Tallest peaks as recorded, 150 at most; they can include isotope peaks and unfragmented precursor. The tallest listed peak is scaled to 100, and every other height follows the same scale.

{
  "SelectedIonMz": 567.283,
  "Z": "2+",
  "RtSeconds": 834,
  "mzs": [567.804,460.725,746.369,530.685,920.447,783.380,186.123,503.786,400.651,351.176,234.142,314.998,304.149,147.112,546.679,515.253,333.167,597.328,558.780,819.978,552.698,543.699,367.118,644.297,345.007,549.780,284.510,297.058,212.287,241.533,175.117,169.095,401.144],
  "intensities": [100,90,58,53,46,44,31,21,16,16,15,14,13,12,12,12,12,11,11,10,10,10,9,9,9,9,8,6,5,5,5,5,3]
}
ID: NVHGEVYTSK (prob. 98%)
Chemical formula: C49H76N14O17
Calculated mass: 1132.5513 Da
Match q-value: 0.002
Neutral mass: 1132.551 Da
Annotation: y1 147.112, a2 186.123, y2 234.142, b3-18 333.167, b3 351.176, y8^2 460.725, p-17^2 558.780, y5 597.328, y7 783.380, y8 920.447

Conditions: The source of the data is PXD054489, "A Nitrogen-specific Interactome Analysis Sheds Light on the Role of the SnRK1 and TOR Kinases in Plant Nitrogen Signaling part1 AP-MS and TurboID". This one is from Arabidopsis thaliana. Protease used: trypsin. MS/MS acquired on Q Exactive.